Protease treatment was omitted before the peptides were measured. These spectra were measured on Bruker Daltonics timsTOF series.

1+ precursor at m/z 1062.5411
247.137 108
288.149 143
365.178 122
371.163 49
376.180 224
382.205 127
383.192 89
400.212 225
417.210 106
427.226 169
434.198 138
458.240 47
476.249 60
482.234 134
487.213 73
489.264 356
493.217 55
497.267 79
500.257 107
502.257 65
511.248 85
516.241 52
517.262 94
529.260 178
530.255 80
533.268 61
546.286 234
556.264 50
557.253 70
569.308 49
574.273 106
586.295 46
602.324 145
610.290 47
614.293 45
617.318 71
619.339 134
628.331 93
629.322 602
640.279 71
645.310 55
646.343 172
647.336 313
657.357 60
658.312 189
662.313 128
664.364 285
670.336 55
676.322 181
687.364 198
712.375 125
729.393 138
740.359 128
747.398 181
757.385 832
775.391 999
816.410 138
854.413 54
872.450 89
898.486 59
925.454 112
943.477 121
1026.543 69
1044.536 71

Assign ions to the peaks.
y3 +PAT (288.149) | y5 +TQ (517.262) | y6 +G (574.273) | y7 +L (687.364) | y8 +E (816.410) | b2 +FV (247.137) | b3 +E (376.180) | b4 +L (489.264) | b5 +G (546.286) | b6 +T (647.336) | b7 +Q (775.391) | b8 +P (872.450) | b9 +A (943.477) | y6-H2O (556.264) | y6-NH3 (557.253) | y7-NH3 (670.336) | b6-H2O (629.322) | b7-H2O (757.385) | b8-H2O (854.413) | b9-H2O (925.454) | a6 (619.339) | a7 (747.398) | precursor-H2O (1044.536) | LGTQ internal (400.212)

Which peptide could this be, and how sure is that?
1. FVELGTQPAT: 99%